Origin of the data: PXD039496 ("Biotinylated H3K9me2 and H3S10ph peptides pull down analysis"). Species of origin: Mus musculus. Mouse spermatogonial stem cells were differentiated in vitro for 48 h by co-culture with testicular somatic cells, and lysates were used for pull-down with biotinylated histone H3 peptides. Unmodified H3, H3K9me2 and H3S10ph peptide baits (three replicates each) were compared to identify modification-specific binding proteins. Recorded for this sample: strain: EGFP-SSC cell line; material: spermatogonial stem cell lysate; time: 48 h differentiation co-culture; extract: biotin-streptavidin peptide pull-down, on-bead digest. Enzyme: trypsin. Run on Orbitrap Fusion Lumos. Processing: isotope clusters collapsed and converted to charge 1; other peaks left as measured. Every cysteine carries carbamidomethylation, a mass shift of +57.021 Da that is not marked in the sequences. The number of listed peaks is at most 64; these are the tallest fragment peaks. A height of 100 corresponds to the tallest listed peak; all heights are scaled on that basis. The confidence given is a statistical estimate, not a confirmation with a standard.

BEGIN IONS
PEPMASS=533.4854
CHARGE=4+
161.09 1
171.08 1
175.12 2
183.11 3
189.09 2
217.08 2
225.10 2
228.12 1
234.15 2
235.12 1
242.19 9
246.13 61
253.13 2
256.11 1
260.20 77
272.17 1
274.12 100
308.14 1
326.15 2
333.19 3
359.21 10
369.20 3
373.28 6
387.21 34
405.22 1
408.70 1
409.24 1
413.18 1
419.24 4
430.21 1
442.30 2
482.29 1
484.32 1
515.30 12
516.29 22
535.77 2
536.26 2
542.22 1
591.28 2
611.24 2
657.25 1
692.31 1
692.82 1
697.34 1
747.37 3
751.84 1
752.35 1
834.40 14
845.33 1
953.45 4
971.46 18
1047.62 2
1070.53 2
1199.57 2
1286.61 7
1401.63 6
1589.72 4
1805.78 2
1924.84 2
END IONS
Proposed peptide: TSHSESTDSEVHSGGSHRPH (secure, 99%)
Error: +0.7 ppm; Matched intensity: 19%; Cleavages seen: 14 of 19; Organism: Homo sapiens; Specificity: one end was not made by the enzyme; Order taken from the database: T1-S2, G14-H17, P19-H20
Annotated peaks: 253.13 is y2, 409.24 is y3, 747.37 is y7, 834.40 is y8, 971.46 is y9, 1070.53 is y10, 535.77 is y10^2, 1199.57 is y11, 1286.61 is y12, 1401.63 is y13, 751.84 is y14^2, 1589.72 is y15, 1805.78 is y17, 189.09 is b2, 326.15 is b3, 413.18 is b4, 542.22 is b5, 845.33 is b8, 235.12 is y2-H2O, 408.70 is y8-H2O^2, 953.45 is y9-H2O, 591.28 is y11-H2O^2, 692.31 is y13-H2O^2, 1924.84 is y18-H2O, 171.08 is b2-H2O, 308.14 is b3-H2O, 611.24 is b6-H2O, 161.09 is a2